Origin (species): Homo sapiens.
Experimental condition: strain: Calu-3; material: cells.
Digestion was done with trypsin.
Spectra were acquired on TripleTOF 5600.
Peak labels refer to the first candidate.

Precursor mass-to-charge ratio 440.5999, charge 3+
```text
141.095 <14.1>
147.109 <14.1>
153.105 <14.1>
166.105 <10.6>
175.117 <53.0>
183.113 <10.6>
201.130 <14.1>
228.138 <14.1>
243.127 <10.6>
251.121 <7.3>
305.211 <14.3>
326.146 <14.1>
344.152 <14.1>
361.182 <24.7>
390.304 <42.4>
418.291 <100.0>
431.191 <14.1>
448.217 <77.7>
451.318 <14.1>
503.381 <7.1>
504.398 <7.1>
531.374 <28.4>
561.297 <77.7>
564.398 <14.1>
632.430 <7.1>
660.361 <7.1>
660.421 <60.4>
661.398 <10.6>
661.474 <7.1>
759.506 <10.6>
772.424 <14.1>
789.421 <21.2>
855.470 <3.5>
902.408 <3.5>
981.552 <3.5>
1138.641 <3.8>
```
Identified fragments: 175.117: y1 +R, 361.182: y3 +GE, 448.217: y4 +S, 561.297: y5 +L, 660.361: y6 +V, 789.421: y7 +E, 418.291: b1 +[+304.2054]-L, 531.374: b2 +L, 660.421: b3 +E, 759.506: b4 +V, 344.152: y3-NH3, 431.191: y4-NH3, 390.304: a1, 503.381: a2, 632.430: a3, 305.211: tag ion
Interpretation: [+304.2054]-LLEVLSGER
Assignment confidence: 50%
Lower-ranked matches: [+304.2054]-LLEVISGER, probability 50%
Observed mass: 1318.778 Da